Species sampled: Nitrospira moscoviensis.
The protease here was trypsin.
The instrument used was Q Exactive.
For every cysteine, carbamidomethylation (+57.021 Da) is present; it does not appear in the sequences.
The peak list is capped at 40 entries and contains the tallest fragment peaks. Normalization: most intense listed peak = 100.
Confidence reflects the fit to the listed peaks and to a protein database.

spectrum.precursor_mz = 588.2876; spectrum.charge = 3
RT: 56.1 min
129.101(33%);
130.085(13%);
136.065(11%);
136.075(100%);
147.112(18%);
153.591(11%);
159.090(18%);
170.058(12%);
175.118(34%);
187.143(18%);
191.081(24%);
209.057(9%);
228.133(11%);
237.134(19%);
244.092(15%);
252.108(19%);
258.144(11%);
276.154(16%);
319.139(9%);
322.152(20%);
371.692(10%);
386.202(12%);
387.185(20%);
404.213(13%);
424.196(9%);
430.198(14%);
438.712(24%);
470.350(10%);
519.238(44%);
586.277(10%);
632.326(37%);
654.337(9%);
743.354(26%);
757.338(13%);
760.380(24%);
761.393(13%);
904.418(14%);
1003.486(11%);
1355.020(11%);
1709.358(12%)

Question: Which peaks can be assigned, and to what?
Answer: 147.112 is y1, 276.154 is y2, 404.213 is y3, 519.238 is y4, 632.326 is y5, 760.380 is y6, 586.277 is b4, 757.338 is b6, 904.418 is b7, 1003.486 is b8, 129.101 is y1-H2O, 130.085 is y1-NH3, 258.144 is y2-H2O, 386.202 is y3-H2O, 387.185 is y3-NH3, 743.354 is y6-NH3, 371.692 is y6-H2O^2+, 322.152 is a2, 228.133 is VQ internal, 237.134 is VH internal, 244.092 is DQ internal, 252.108 is HN internal, 319.139 is NGF internal, 136.075 is immonium Y, 159.090 is immonium W

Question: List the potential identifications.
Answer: YWVHNGFVQIDQEK [0.99]

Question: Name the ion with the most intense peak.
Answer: At m/z 136.075 the ion is immonium Y, which denotes the immonium ion of tyrosine.

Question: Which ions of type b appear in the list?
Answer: b4, b6, b7 and b8.